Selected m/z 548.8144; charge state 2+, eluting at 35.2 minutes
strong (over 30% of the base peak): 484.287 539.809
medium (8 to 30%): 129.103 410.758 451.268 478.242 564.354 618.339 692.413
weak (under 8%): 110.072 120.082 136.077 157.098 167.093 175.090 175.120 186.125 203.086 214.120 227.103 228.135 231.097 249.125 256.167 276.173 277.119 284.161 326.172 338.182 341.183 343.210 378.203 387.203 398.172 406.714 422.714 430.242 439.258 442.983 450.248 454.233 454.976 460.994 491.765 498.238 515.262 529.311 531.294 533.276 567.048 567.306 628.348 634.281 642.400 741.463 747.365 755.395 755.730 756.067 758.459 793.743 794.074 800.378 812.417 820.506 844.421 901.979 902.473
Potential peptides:
- EFKQLIYR (almost certain, 99%)
Molecular formula: C52H81N13O13
Matched intensity: 53%
Protein: GTP-binding protein Rit1 (RIT1, Q92963)
Organism: Homo sapiens
Measured neutral mass: 1095.614 Da
Residues the ladder does not order: none
Peak identities:
y1+: 175.120
y2+: 338.182
y3+: 451.268
y4+: 564.354
y5+: 692.413
y6+: 820.506
y6++: 410.758
y7++: 484.287
b2+: 277.119
b4+: 533.276
b3-H2O+: 387.203
b4-H2O+: 515.262
b5-H2O+: 628.348
a2+: 249.125
parent-H2O++: 539.809
internal FK: 276.173
Imm-F: 120.082
Imm-Y: 136.077

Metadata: The material is from Homo sapiens. Protease used: trypsin. Fragmentation: HCD.